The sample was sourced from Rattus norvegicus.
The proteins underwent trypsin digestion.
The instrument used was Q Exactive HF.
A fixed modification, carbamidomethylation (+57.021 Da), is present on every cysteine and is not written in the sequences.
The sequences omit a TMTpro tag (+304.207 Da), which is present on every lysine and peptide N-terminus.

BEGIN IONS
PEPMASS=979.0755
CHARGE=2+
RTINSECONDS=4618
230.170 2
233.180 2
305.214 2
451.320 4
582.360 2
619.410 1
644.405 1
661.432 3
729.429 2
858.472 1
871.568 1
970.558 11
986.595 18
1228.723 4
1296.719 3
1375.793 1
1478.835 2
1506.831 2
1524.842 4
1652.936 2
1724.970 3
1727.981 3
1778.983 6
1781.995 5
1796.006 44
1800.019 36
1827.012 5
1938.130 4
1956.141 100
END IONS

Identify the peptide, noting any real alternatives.
SLRPLDIEFMK
Chance of being right: 0.90
Runners-up: SLRPLDLEFMK [0.10]

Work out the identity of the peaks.
305.214 -> cleaved tag; 451.320 -> y1; 582.360 -> y2; 644.405 -> b3-NH3; 661.432 -> b3; 729.429 -> y3; 858.472 -> y4; 871.568 -> b5; 970.558 -> parent-NH3++; 986.595 -> b6; 1228.723 -> b8; 1296.719 -> y8; 1375.793 -> b9; 1478.835 -> a10; 1506.831 -> b10

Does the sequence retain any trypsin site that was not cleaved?
No missed sites.